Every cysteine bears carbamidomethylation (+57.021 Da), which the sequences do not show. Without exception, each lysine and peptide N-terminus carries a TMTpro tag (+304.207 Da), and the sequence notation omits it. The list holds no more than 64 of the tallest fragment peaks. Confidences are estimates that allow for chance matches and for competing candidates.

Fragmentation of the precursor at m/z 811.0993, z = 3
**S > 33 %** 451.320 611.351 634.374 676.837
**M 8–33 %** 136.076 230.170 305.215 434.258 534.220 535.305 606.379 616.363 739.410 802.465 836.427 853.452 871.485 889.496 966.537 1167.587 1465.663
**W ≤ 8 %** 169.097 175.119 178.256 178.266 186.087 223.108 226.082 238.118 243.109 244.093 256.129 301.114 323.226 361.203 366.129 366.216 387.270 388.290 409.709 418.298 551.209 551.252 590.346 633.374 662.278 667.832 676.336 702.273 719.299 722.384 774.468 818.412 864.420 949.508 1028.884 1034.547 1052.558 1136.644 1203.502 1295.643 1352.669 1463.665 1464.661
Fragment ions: 451.320 is y(1) +K, 611.351 is y(2) +C, 739.410 is y(3) +Q, 853.452 is y(4) +N, 966.537 is y(5) +L, 1136.644 is y(7) +GL, 434.258 is b(1) +E, 535.305 is b(2) +T, 634.374 is b(3) +V, 802.465 is b(5) +PA, 889.496 is b(6) +S, 1052.558 is b(7) +Y, 1167.587 is b(8) +D, 1295.643 is b(9) +Q, 1352.669 is b(10) +G, 722.384 is y(3)-NH3, 836.427 is y(4)-NH3, 949.508 is y(5)-NH3, 616.363 is b(3)-H2O, 871.485 is b(6)-H2O, 1034.547 is b(7)-H2O, 606.379 is a(3), 774.468 is a(5), 169.097 is PA internal, 186.087 is QG internal, 238.118 is PAS-H2O internal, 243.109 is NQ internal, 244.093 is DQ internal, 256.129 is PAS internal, 301.114 is DQG internal, 366.129 is SYD internal, 534.220 is PASYD internal, 662.278 is PASYDQ internal, 136.076 is Y immonium, 305.215 is whole tag
Sequence: ETVPASYDQGLLNQCK
Reliability: 99%
Lower-ranked matches: none
Intensity explained: 72%
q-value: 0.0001
Species: Mus musculus
Stretches of unproven order: P4-A5

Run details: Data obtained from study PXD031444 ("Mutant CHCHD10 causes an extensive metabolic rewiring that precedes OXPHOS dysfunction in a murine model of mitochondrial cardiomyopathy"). Source species: Mus musculus. Sample details: material: heart. The digestion used trypsin. The peptide ions were fragmented by HCD; the mass spectrometer was Orbitrap Fusion Lumos.